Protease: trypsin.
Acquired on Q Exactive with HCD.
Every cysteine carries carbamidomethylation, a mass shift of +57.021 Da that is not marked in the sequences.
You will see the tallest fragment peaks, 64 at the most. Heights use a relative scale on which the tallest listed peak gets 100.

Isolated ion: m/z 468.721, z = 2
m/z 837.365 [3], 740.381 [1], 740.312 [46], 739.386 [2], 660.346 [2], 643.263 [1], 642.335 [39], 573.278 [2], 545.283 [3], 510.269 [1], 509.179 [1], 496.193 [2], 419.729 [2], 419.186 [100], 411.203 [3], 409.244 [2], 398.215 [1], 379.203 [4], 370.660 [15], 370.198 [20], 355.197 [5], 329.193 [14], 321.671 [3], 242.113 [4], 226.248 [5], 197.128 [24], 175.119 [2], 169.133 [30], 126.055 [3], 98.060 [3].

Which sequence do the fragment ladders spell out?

The precursor is at m/z 468.721, its charge is 2+, and its neutral mass is 935.427 Da.

y ions in order from the C-terminus, measured from water plus a proton (19.018):
y1 175.119: +156.101 = R
y3 329.193: +154.074 = a gap consistent with G + P
y4 496.193: +167.000 = S(+79.97)
y5 643.263: +147.070 = F
y6 740.312: +97.049 = P
y7 837.365: +97.053 = P
Whole peptide (MH+) minus the last y ion: 99.07 = V

Putting the steps together: VPPFS(ph)(154.074 Da)R. This is not a full sequence.

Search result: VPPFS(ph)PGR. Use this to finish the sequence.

- PG: calculated 154.074, observed 154.074
The peptide's calculated mass is 935.427 Da.

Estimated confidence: confident, 99%
Fragment matches:
169.13 a_2
175.12 y_1
197.13 b_2
321.67 y_6-H3PO4(2+)
329.19 y_3
370.20 y_7-H3PO4(2+)
370.66 y_6(2+)
398.22 y_4-H3PO4
419.19 y_7(2+)
419.73 precursor-H3PO4(2+)
496.19 y_4
509.18 PPFS(ph) internal
510.27 b_5-H3PO4
545.28 y_5-H3PO4
642.34 y_6-H3PO4
643.26 y_5
739.39 y_7-H3PO4
740.31 y_6
837.37 y_7